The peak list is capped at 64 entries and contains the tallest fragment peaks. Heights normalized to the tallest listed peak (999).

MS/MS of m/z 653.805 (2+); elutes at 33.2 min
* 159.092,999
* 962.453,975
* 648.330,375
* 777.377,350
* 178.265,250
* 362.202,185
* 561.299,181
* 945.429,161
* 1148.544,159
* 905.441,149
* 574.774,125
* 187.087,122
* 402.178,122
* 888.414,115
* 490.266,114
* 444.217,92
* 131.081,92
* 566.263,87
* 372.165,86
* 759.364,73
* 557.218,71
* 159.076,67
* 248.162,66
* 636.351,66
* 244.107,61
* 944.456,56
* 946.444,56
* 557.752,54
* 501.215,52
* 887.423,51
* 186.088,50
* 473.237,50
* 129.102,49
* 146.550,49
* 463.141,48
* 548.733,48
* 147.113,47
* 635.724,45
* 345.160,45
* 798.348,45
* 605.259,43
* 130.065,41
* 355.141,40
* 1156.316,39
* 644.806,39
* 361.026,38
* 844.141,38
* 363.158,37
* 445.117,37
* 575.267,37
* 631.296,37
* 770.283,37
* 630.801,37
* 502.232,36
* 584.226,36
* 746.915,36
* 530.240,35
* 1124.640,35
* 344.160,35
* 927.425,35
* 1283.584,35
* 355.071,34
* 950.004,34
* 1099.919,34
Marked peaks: y1 147.113; y2 248.162; y3 362.202; y4 490.266; y5 561.299; y6 648.330; y7 777.377; y8 905.441; y9 962.453; y10 1148.544; y10(2+) 574.774; b2 159.076; b3 345.160; b4 402.178; b5 530.240; y1-H2O 129.102; y4-NH3 473.237; y6-NH3 631.296; y7-H2O 759.364; y8-H2O 887.423; y8-NH3 888.414; y8-H2O(2+) 444.217; y9-H2O 944.456; y9-NH3 945.429; y10-NH3(2+) 566.263; a2 131.081; p-H2O(2+) 644.806; internal-GQ 186.088; internal-WG 244.107; internal-QNT 344.160; internal-WGQ 372.165; imm(W) 159.092
Peptide: SAWGQESAQNTK
Probability correct: 99%
PTMs: none; Calculated monoisotopic mass: 1305.5949 Da; Explained intensity: 76%; Bonds covered: 10 of 11; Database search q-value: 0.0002; Protein: Microfibrillar-associated protein 1 (MFAP1, P55081); Position in protein: 404-415; Order not fixed by the main ion series: S1-A2

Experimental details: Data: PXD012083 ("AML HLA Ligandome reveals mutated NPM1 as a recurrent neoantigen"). The origin of the sample is Homo sapiens. Experimental condition: clinical group: acute myeloid leukemia; extract: HLA-bound peptides (immunoprecipitation). These are peptides measured without any protease digest. Ion dissociation was performed by HCD.